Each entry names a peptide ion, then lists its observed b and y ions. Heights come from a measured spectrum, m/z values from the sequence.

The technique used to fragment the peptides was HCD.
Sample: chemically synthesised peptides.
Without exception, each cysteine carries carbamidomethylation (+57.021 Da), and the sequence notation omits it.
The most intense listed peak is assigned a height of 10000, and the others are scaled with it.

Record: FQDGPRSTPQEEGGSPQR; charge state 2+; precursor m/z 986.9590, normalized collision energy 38
    (175.119 2272) y1
    (276.134 713) b2
    (391.161 347) b3
    (400.230 1372) y3
    (487.262 322) y4
    (542.755 277) y10 2+
    (544.284 301) y5
    (601.305 2222) y6
    (701.337 440) b6
    (714.845 211) y13 2+
    (730.348 1591) y7
    (763.371 238) y14 2+
    (791.882 10000) y15 2+
    (859.390 488) y8
    (889.416 507) b8
    (987.449 7065) y9
    (1084.502 4087) y10
    (1114.528 313) b10
    (1185.549 860) y11
    (1243.570 489) b11
    (1272.582 1287) y12
    (1372.613 469) b12
    (1429.634 158) b13
    (1486.656 322) b14
    (1573.688 375) b15
    (1798.799 179) b17

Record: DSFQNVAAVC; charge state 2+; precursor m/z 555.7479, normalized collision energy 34
    (179.048 10000) y1
    (203.066 171) b2
    (278.117 1935) y2
    (349.154 197) y3
    (350.135 50) b3
    (420.191 130) y4
    (478.193 121) b4
    (519.260 156) y5
    (592.236 190) b5
    (691.305 366) b6
    (762.342 186) b7
    (833.379 195) b8

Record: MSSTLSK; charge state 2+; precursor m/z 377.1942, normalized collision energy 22
    (147.113 241) y1
    (219.080 1200) b2
    (234.145 579) y2
    (268.158 16) y5 2+
    (347.229 273) y3
    (448.277 325) y4
    (535.309 3528) y5
    (622.341 10000) y6